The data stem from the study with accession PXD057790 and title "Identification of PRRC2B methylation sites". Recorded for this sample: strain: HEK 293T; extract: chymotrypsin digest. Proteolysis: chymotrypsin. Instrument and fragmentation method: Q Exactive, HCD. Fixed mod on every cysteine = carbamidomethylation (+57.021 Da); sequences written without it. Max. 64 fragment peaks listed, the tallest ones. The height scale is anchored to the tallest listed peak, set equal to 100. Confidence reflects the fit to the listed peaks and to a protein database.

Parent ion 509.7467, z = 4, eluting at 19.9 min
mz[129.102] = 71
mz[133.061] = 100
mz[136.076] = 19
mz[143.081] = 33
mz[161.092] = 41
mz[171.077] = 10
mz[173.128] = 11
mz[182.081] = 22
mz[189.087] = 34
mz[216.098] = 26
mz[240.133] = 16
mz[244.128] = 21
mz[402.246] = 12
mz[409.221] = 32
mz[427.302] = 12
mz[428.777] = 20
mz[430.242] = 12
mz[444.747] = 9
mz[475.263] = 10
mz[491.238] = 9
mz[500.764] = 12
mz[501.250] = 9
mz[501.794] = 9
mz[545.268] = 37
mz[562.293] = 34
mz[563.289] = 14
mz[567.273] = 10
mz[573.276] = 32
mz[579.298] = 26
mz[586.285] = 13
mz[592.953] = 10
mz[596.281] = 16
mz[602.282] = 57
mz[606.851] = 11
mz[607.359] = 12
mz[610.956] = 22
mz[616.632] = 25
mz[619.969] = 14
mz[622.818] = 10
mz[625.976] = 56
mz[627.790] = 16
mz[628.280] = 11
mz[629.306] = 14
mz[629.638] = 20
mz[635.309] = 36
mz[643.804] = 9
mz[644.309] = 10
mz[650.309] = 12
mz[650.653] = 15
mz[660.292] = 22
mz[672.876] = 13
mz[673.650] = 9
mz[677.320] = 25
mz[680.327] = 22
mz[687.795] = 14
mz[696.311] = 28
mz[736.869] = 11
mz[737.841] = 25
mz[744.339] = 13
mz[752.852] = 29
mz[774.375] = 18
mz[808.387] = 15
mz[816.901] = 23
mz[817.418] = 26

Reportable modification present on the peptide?
Nope.

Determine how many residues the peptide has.
19 residues long.

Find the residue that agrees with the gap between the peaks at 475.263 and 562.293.
The observed gap, 87.030, agrees with the residue mass of serine (S), 87.032.

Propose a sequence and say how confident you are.
STSQKISRPGDSDDSRSVN - almost certain, 99%

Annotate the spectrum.
  133.061 y1
  602.282 b17³⁺
  161.092 a2
  545.268 y5-NH3
  635.309 b18³⁺
  189.087 b2
  562.293 y5
  573.276 b16³⁺
  752.852 y14²⁺
  696.311 y13²⁺
  216.098 int. SQ
  579.298 b11²⁺
  616.632 y17³⁺
  737.841 b14²⁺
  677.320 y6
  816.901 y15²⁺
  680.327 b13²⁺
  660.292 y6-NH3
  808.387 y15-NH3²⁺
  687.795 y13-NH3²⁺
  744.339 y14-NH3²⁺
  650.309 y18³⁺
  430.242 int. SRSV
  622.818 b12²⁺
  475.263 y4
  171.077 b2-H2O
  444.747 b8²⁺

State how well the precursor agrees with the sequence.
That is an error of +0.5 ppm, since the calculated m/z is 509.7464.